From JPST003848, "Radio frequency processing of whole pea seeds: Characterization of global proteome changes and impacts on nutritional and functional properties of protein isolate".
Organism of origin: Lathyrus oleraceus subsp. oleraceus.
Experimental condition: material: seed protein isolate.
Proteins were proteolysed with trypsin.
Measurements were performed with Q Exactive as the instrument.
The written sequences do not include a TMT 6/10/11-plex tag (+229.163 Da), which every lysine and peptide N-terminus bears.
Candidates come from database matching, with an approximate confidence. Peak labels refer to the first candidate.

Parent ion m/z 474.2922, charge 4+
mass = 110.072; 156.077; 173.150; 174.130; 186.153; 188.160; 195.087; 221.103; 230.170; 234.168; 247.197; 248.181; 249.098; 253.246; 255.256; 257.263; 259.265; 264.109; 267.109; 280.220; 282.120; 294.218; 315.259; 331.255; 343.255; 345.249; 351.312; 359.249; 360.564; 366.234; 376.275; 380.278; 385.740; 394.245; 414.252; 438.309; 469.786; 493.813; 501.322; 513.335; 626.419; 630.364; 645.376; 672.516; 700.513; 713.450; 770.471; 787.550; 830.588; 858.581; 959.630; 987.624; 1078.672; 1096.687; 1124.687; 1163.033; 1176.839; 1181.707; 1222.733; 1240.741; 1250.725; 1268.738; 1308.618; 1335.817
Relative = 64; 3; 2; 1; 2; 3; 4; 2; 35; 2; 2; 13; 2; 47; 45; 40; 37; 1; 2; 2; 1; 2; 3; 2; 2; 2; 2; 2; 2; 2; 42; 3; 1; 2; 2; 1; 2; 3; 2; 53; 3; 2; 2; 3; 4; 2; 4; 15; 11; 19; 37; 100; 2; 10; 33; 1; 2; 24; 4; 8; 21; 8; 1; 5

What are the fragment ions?
y1 = 376.275, y2 = 513.335, y3 = 626.419, y4 = 713.450, y5 = 770.471, y5^2 = 385.740, b1^2 = 294.218, b2 = 700.513, b3 = 787.550, b4 = 858.581, b5 = 987.624, b6 = 1124.687, b7 = 1181.707, b8 = 1268.738, y1-NH3 = 359.249, b8-H2O = 1250.725, a2 = 672.516, a4 = 830.588, a5 = 959.630, a6 = 1096.687, a8 = 1240.741, parent-H2O^4 = 469.786, internal-HG = 195.087, internal-EH-H2O = 249.098, internal-HGS-H2O = 264.109, internal-EH = 267.109, internal-HGS = 282.120, imm H = 110.072, cleaved tag = 230.170

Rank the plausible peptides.
KLSAEHGSLHK 0.99

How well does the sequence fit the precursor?
Since the calculated m/z is 474.2924, the error works out to -0.4 ppm.

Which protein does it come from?
Legumin A2 (LEGA2, P15838, Pisum sativum), residues 381 to 391 (not unique: other genes encoding it, 6).

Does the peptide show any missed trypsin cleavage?
1 in total, after K1.

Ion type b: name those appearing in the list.
b1, b2, b3, b4, b5, b6, b7 and b8.